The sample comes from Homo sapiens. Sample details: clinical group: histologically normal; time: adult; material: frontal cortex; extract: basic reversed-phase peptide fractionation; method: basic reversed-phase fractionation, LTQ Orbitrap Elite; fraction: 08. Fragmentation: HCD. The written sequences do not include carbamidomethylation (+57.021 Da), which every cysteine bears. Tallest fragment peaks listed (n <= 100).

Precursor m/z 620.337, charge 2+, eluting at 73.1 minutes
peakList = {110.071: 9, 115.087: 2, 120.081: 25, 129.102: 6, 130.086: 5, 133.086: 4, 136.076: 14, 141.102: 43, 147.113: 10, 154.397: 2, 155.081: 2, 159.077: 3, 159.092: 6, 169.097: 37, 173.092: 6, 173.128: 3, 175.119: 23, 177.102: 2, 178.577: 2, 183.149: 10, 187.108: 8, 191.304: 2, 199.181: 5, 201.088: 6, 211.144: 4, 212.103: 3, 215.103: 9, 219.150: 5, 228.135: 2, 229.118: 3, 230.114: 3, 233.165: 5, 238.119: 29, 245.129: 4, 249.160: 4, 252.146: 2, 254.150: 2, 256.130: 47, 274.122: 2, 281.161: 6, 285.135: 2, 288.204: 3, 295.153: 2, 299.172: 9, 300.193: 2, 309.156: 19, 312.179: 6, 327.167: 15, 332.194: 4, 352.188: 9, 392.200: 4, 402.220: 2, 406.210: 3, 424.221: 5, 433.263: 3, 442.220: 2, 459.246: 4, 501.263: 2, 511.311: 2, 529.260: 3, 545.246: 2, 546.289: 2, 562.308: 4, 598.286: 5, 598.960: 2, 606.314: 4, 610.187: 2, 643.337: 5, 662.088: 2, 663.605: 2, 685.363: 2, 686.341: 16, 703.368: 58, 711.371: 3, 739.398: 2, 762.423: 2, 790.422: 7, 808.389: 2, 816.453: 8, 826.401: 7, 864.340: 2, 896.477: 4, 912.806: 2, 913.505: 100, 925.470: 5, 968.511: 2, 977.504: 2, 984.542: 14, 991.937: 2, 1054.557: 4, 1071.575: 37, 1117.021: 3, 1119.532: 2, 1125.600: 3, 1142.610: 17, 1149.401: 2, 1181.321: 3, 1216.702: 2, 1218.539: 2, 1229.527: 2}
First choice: PASAPIPFFHR
Confidence in the match: 0.99
Alternatives: none in contention
Formula: C60H86N16O13
Theoretical neutral mass: 1238.6560 Da
Share of listed intensity explained: 72%
Bond coverage: 10 of 10
Protein: Choline transporter-like protein 1 (SLC44A1, Q8WWI5)
Precursor neutral mass: 1238.659 Da
Order not shown by the fragments: none
Peak assignments: 110.071 = imm(H), 120.081 = imm(F), 141.102 = a2, 159.077 = AS internal, 169.097 = b2, 175.119 = y1, 183.149 = PI-CO internal, 211.144 = PI internal, 212.103 = ASA-H2O internal, 228.135 = a3, 230.114 = ASA internal, 238.119 = b3-H2O, 245.129 = PF internal, 256.130 = b3, 285.135 = FH internal, 295.153 = y2-NH3, 299.172 = a4, 309.156 = b4-H2O, 312.179 = y2, 327.167 = b4, 352.188 = y5++, 392.200 = PFF internal, 406.210 = b5-H2O, 424.221 = b5, 442.220 = y3-NH3, 459.246 = y3, 529.260 = PFFH internal, 606.314 = y4, 686.341 = y5-NH3, 703.368 = y5, 739.398 = PIPFFH internal, 816.453 = y6, 896.477 = y7-NH3, 913.505 = y7, 984.542 = y8, 1054.557 = y9-NH3, 1071.575 = y9, 1142.610 = y10